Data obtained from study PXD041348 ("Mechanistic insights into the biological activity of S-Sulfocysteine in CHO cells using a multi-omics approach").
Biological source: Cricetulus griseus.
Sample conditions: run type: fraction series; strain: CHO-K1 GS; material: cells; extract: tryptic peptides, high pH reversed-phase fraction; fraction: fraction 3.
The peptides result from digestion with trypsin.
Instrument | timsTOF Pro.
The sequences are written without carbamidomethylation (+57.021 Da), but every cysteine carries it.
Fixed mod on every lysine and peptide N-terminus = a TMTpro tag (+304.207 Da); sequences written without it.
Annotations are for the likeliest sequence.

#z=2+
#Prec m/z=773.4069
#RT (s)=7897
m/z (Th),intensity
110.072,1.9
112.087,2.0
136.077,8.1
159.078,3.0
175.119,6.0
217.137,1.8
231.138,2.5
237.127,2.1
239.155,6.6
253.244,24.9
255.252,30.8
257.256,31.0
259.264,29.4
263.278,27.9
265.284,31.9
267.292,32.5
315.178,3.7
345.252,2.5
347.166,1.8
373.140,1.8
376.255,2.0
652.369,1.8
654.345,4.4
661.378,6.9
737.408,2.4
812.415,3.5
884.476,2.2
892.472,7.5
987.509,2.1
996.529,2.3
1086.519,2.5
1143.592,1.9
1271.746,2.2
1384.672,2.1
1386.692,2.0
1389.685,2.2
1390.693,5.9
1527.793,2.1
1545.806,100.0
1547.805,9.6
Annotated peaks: 175.119 y1 +R; 892.472 y8; 376.255 b1 +A; 654.345 b3 +YD; 812.415 b5 +AS; 996.529 b7 +LA; 1545.806 parent; 112.087 imm R-NH3; 136.077 imm Y
Putative peptide: AYDASLAMLMR, 0.90
Modifications: only the fixed ones
Calculated monoisotopic mass: 1544.8016 Da
Error: -1.5 ppm
Matched intensity: 33%
Bonds covered: 5 of 10
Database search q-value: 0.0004
Measured neutral mass: 1544.799 Da